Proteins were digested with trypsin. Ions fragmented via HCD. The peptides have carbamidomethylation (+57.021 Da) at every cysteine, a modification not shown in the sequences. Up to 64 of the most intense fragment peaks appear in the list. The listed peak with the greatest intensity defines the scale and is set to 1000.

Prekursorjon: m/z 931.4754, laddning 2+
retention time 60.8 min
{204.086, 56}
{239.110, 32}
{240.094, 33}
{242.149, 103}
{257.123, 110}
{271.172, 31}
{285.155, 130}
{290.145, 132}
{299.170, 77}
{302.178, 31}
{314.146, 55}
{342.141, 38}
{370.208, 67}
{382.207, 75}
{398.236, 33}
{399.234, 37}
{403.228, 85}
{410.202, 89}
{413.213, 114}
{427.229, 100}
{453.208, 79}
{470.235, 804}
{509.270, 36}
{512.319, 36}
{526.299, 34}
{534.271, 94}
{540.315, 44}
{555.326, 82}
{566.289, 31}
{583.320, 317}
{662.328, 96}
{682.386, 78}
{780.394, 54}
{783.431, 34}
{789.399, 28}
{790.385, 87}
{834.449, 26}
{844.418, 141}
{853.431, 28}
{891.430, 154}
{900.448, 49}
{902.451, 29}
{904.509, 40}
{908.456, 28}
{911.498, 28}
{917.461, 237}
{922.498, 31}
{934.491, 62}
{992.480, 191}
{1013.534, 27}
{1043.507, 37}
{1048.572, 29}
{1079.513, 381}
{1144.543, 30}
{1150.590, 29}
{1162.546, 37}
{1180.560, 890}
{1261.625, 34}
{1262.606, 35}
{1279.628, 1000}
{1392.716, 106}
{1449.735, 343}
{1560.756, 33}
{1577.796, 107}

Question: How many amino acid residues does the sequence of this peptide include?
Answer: It has 16 residues.

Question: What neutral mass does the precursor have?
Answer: (m/z − 1.00728) × 2 = 1860.936 Da.

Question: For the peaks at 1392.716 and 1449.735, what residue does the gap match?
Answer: Observed difference: 57.019. Matching residue: glycine (G). Residue mass: 57.021.

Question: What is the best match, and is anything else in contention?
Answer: (carb)-LQQGIVTSTTQQMIDR [0.99]

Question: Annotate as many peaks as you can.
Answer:
ion	m/z
y2 +DR	290.145
y3 +I	403.228
y4 +M	534.271
y5 +Q	662.328
y6 +Q	790.385
y7 +T	891.430
y8 +T	992.480
y9 +S	1079.513
y10 +T	1180.560
y11 +V	1279.628
y12 +I	1392.716
y13 +G	1449.735
y14 +Q	1577.796
y14^2	789.399
y15^2 +Q	853.431
b2 +(carb)-LQ	285.155
b3 +Q	413.213
b4 +G	470.235
b5 +I	583.320
b6 +V	682.386
b7 +T	783.431
y10-H2O	1162.546
y11-H2O	1261.625
y11-NH3	1262.606
y14-NH3	1560.756
y14-H2O^2	780.394
y15-H2O^2	844.418
b4-NH3	453.208
b5-NH3	566.289
a5	555.326
int(QQ)	257.123
int(QGI)	299.170
int(QQG)	314.146
int(QGIV)	398.236
int(QQGI)	427.229

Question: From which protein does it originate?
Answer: F-actin-uncapping protein LRRC16A (CARMIL1, Q5VZK9), residues 678 to 693.